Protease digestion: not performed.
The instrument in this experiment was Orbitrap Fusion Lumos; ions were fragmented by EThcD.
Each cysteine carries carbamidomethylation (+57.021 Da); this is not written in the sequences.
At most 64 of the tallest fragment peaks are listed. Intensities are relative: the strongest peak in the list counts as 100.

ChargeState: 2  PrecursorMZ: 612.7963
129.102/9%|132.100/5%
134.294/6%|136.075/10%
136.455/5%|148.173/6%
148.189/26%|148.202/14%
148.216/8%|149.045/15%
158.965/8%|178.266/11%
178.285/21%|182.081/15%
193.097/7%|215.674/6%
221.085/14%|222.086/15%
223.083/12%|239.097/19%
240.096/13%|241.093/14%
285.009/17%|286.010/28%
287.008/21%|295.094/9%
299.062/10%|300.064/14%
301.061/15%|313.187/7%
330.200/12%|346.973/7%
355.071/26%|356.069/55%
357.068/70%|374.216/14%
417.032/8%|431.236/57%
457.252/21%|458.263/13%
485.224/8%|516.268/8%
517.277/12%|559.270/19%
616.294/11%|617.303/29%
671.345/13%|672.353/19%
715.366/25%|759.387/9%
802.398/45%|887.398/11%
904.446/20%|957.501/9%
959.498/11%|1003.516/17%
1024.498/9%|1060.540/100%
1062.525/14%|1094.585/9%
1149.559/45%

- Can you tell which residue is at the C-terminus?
  Y = tyrosine.

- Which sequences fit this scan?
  {"EARGEGVSTVGY": 0.99}

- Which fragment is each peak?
  immonium Y 136.08
y1 182.08
z2 223.08
c3 374.22
c4 431.24
c5-H 559.27
c6-H 616.29
c6 617.30
c8-H 802.40
c9 904.45
c10 1003.52
y10 1024.50
c11 1060.54

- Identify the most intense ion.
  The ion at m/z 1060.540 is c11, corresponding to the first 11 residues (EARGEGVSTVG), charge 1+.